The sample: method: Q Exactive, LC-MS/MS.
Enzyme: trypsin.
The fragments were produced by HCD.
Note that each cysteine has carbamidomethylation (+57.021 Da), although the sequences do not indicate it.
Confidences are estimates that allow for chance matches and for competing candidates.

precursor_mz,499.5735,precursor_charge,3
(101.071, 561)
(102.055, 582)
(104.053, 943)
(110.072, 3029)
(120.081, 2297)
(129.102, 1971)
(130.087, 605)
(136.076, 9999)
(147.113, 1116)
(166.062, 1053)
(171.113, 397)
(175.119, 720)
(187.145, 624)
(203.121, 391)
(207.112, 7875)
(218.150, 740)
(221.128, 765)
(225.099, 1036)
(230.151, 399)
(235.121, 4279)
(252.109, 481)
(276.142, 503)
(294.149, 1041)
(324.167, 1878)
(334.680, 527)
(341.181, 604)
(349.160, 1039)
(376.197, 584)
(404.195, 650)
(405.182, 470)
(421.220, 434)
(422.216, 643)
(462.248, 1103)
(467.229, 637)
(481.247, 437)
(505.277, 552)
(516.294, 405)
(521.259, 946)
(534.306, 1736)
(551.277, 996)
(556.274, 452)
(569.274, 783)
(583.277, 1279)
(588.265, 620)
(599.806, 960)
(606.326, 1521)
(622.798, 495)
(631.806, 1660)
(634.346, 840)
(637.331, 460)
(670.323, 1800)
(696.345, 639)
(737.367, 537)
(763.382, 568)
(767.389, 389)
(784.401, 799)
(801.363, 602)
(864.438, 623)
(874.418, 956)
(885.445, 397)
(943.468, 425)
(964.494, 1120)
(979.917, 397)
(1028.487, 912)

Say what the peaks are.
y1 (147.113), y2 (294.149), y4 (569.274), y5 (670.323), y6 (801.363), y8 (1028.487), y9^2 (583.277), y10^2 (631.806), b6 (696.345), y1-H2O (129.102), y1-NH3 (130.087), y2-CH4SO (230.151), y3-H2O (404.195), y3-NH3 (405.182), y4-CH4SO (505.277), y5-CH4SO (606.326), y6-CH4SO (737.367), y8-CH4SO (964.494), y9-CH4SO^2 (551.277), y10-CH4SO^2 (599.806), y10-H2O^2 (622.798), a2 (207.112), internal PH (235.121), internal HN (252.109), internal PHN (349.160), internal PHNL (462.248), imm Q (101.071), imm M (104.053), imm H (110.072), imm F (120.081), imm Y (136.076)

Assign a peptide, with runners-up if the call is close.
1) AYPHNLMTFQM(ox)K: secure